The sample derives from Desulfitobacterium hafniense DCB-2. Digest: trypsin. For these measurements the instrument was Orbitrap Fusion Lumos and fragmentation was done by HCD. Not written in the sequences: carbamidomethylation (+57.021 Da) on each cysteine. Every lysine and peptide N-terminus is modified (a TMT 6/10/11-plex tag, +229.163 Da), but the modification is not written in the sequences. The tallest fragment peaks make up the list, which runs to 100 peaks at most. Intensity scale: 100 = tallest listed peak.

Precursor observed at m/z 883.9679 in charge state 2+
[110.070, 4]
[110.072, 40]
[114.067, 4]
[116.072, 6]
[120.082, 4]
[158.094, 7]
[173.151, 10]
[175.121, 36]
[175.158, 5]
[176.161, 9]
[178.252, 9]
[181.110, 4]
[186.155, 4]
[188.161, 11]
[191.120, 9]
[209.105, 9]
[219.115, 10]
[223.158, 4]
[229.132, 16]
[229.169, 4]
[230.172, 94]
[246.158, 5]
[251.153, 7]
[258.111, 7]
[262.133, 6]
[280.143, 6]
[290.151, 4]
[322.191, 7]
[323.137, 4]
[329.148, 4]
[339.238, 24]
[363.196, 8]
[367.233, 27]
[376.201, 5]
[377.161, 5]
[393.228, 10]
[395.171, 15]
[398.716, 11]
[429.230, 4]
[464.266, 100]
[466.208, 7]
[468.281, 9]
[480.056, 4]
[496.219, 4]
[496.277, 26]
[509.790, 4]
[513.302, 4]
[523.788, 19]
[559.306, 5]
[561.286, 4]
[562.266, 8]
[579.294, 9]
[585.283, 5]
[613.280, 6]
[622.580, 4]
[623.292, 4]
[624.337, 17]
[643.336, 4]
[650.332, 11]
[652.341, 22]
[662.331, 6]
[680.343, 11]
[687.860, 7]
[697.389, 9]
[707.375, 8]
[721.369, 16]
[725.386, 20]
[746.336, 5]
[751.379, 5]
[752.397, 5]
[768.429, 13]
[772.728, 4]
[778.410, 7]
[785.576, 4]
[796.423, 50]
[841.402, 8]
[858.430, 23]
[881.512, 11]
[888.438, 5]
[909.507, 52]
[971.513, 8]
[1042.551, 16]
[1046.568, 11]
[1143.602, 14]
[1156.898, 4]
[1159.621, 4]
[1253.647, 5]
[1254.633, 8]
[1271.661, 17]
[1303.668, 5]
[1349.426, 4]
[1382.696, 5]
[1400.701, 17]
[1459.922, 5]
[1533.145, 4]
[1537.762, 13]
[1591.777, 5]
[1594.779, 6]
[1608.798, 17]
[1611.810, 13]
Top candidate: HEQTAIHAADAFAR
Assignment confidence: 0.99
Error: +8.5 ppm | Bond coverage: 13 of 13 | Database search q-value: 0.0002 | Protein match: Acetolactate synthase (Dhaf_2482, B8FU96) | Position in protein: 56-69 | Species: Desulfitobacterium hafniense | Neutral mass: 1765.921 Da
Peak annotations:
mz,ion
464.27,y4
230.17,cleaved tag
909.51,b6
796.42,b5
110.07,immonium H
175.12,y1
367.23,b1
496.28,b2
339.24,a1
858.43,y8
652.34,b10++
725.39,b4
523.79,b7++
624.34,b3
1271.66,y12
1400.70,y13
1042.55,y10
229.13,y2-NH3
721.37,y7
395.17,int HAAD
1143.60,y11
768.43,a5
650.33,y6
881.51,a6
1046.57,b7
219.12,int AF
393.23,y3
209.11,int HA
697.39,a4
191.12,int AF-CO
468.28,a2
579.29,y5
971.51,y9
841.40,y8-NH3
562.27,y5-NH3
707.38,b4-H2O
1254.63,y12-NH3
251.15,int IH
687.86,b11++
258.11,int EQ
778.41,b5-H2O
158.09,y1-NH3
322.19,int AIH
280.14,int HAA
1303.67,b10
376.20,y3-NH3
1382.70,y13-H2O
246.16,y2
1253.65,y12-H2O
559.31,b8++
329.15,int AADA
181.11,int HA-CO
643.34,b10-H2O++
290.15,int AFA
561.29,y5-H2O
223.16,int IH-CO
120.08,immonium F